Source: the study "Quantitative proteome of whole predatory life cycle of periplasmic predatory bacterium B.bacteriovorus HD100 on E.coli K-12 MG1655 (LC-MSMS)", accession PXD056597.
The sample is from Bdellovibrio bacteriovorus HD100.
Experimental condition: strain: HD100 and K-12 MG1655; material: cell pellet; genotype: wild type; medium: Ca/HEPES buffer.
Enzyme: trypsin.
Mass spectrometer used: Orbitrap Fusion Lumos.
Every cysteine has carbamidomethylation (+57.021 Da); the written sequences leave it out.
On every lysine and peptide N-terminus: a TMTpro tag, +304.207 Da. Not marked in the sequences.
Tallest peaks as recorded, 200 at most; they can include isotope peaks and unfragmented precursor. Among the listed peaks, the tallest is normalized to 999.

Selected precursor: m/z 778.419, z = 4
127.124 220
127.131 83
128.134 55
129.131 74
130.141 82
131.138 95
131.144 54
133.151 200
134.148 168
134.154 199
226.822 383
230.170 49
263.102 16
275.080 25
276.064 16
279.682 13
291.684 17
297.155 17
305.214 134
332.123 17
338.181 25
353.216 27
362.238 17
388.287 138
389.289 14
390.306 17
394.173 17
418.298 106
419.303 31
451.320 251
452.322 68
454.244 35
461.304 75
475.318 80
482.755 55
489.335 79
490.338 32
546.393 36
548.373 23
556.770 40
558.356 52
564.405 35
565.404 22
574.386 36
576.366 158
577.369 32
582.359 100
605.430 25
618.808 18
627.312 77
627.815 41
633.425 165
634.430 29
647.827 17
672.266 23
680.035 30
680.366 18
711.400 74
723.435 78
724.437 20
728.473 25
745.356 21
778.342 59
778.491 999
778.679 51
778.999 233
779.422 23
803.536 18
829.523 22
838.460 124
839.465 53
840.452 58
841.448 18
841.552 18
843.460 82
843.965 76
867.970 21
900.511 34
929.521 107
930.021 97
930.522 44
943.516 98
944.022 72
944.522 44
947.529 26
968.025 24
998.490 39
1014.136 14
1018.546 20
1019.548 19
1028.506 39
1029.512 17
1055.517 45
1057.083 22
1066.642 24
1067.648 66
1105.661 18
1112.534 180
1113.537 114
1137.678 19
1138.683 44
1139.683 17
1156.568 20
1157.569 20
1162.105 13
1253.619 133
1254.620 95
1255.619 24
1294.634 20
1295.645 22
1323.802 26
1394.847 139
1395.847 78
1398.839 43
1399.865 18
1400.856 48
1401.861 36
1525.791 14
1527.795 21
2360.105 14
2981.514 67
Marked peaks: 127.124 (reporter ion), 127.131 (reporter ion), 128.134 (reporter ion), 129.131 (reporter ion), 130.141 (reporter ion), 131.138 (reporter ion), 131.144 (reporter ion), 133.151 (reporter ion), 134.148 (reporter ion), 134.154 (reporter ion), 263.102 (int. FD), 275.080 (int. CGG), 276.064 (int. DC), 291.684 (y2++), 305.214 (intact tag), 362.238 (b1), 451.320 (y1), 452.322 (y1 iso1), 475.318 (b2), 546.393 (int. IK), 548.373 (a3), 558.356 (b3-H2O), 576.366 (b3), 577.369 (b3 iso1), 582.359 (y2), 627.312 (y9++), 627.815 (y9++ iso1), 633.425 (int. SIK), 634.430 (int. SIK iso1), 711.400 (y3), 723.435 (b4), 724.437 (b4 iso1), 838.460 (b5), 839.465 (b5 iso1), 840.452 (y4), 843.460 (y10++), 843.965 (y10++ iso1), 929.521 (b12++), 930.021 (b12++ iso1), 930.522 (b12++ iso2), 943.516 (y12++), 944.022 (y12++ iso1), 944.522 (y12++ iso2), 998.490 (b6), 1028.506 (y6), 1029.512 (y6 iso1), 1055.517 (b7), 1057.083 (y15++), 1112.534 (b8), 1113.537 (b8 iso1), 1156.568 (y8), 1157.569 (y8 iso1), 1253.619 (y9), 1254.620 (y9 iso1), 1255.619 (y9 iso2), 1294.634 (b10-H2O), 1295.645 (b10-H2O iso1)
Candidate: GLTFDCGGISIKPGAGMEEMK
Match probability: 99%
Mods: only the fixed ones; Formula: C117[13C]21H227N27[15N]6O40S3; Cleavages seen: 17 of 20; Protein's organism: Bdellovibrio bacteriovorus; Measured neutral mass: 3109.647 Da; Order not shown by the fragments: S10-I11, G14-A15, G16-M17